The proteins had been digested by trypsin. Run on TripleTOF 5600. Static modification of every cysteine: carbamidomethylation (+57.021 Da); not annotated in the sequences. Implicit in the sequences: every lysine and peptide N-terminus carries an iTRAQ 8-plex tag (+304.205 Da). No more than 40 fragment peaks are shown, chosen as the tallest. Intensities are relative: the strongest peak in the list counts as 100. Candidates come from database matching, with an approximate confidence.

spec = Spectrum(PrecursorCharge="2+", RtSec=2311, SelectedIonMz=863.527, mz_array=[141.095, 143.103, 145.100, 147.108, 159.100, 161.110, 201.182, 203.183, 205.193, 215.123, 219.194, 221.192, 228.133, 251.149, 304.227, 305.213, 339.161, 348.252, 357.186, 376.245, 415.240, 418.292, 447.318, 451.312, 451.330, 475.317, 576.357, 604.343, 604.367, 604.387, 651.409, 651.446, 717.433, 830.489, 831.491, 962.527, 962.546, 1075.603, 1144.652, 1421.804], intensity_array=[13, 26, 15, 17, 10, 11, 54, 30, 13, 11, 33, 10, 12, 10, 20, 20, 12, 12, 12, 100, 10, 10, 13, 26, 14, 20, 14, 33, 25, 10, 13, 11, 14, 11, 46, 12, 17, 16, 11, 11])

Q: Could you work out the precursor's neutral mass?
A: The expression (m/z − 1.00728) × 2 evaluates to 1725.039 Da.

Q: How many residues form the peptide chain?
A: The peptide has 10 residues.

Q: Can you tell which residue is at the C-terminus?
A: Lysine, written K.

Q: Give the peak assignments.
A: 228.13 internal LN, 305.21 cleaved tag, 348.25 a1, 376.25 b1, 447.32 a2, 451.31 y1, 475.32 b2, 576.36 a3, 604.37 b3, 651.45 y3, 717.43 b4, 831.49 b5, 962.53 b6, 1075.60 b7, 1144.65 b8-H2O

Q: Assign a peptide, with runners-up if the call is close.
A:
1. AVELNMISLK [99%]

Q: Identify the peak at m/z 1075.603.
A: That's b7 at m/z 1075.603, in other words the first 7 residues (AVELNMI), charge 1+.

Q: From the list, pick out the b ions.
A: b1, b2, b3, b4, b5, b6 and b7.